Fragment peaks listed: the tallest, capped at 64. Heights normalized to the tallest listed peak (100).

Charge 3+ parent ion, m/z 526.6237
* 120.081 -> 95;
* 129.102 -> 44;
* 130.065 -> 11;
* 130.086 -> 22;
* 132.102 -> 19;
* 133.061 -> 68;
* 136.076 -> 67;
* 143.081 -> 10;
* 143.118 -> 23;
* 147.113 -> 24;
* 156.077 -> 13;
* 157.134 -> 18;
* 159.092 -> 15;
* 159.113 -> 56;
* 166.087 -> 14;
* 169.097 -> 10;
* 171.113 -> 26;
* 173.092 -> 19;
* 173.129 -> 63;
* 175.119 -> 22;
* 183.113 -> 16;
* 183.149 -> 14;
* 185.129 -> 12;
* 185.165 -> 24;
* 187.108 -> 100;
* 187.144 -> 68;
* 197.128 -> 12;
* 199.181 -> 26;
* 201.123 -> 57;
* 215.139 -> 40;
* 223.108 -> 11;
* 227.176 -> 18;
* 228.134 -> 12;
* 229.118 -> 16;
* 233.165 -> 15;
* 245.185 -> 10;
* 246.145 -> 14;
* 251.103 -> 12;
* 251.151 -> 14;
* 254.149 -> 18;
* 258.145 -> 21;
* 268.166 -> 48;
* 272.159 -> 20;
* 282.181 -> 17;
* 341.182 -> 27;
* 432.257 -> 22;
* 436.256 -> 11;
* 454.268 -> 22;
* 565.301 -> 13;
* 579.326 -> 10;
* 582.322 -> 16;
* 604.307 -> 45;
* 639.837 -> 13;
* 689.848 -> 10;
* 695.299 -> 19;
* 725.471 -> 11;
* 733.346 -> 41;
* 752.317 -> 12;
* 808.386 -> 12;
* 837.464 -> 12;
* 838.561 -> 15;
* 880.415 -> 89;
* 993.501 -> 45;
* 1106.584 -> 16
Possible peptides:
1) ISVATLLFEGDREK (confidence 0.99)
Elemental formula: C70H116N18O23; Mass error: +2.0 ppm; Bonds covered: 9 of 13; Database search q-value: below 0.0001; From protein: Alkyldihydroxyacetonephosphate synthase, peroxisomal (Agps, Q8C0I1); Taxon: Mus musculus; Peptide ends: one end was not made by the enzyme; Stretches of unproven order: I1-S2, A4-T5, G10-D11, R12-E13
Annotated peaks:
y1 147.113
y3 432.257
y5 604.307
y6 733.346
y7 880.415
y8 993.501
y9 1106.584
y11++ 639.837
b2 201.123
y1-H2O 129.102
y1-NH3 130.086
y2-H2O 258.145
b2-H2O 183.113
b3-H2O 282.181
b5-H2O 454.268
a2 173.129
internal-VAT-H2O 254.149
internal-VAT 272.159
imm. F 120.081

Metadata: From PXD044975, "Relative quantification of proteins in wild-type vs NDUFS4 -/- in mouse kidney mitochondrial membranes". The origin of the sample is Mus musculus. The study examines how loss of complex I subunit NDUFS4, in a mouse model of Leigh syndrome, affects complex I structure, assembly and function. This dataset gives label-free relative quantification of proteins in kidney mitochondrial membranes from wild-type and ndufs4 knockout littermates, with repeated injections of one sample per genotype. The sample: material: kidney mitochondrial membranes; genotype: wild type; health: healthy; time: age 4-5 weeks. Digestion enzyme: trypsin. Fragmentation by HCD; spectra measured on Q Exactive HF.